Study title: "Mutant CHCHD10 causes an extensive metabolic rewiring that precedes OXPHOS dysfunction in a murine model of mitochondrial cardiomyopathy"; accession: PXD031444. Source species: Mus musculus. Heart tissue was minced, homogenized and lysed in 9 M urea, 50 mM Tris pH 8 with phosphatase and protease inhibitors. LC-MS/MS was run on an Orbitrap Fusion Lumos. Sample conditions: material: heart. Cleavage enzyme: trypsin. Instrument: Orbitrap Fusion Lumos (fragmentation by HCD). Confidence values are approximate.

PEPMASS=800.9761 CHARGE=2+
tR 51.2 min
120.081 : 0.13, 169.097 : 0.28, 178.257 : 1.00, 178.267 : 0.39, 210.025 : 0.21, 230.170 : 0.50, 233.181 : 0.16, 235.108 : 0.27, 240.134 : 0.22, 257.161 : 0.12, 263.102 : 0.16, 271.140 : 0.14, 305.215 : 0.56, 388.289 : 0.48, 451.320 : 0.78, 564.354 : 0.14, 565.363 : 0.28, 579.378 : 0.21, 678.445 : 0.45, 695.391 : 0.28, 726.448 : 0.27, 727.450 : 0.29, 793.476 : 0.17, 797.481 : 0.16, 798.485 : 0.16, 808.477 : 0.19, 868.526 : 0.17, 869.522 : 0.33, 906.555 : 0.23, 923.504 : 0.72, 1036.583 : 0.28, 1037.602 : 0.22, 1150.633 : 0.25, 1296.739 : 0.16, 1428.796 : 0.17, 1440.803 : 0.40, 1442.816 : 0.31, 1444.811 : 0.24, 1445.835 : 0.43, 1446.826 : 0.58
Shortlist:
#1 K(tmtpro)MMLDLNK(tmtpro)	highly likely, 85%
#2 another sequence or form	less likely, 15%
Formula: C58[13C]14H127N13[15N]4O18S2
Calculated monoisotopic mass: 1599.9338 Da
Matched intensity: 36%
Backbone bonds with an ion: 6 of 7
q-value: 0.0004
From protein: Trifunctional enzyme subunit beta, mitochondrial (Hadhb, Q99JY0)
Taxon: Mus musculus
Annotation: 451.320 = y1 +K(tmtpro); 565.363 = y2 +N; 678.445 = y3 +L; 793.476 = y4 +D; 906.555 = y5 +L; 1037.602 = y6 +M; 564.354 = b2 +K(tmtpro)M; 695.391 = b3 +M; 808.477 = b4 +L; 923.504 = b5 +D; 1036.583 = b6 +L; 1150.633 = b7 +N; 305.215 = tag ion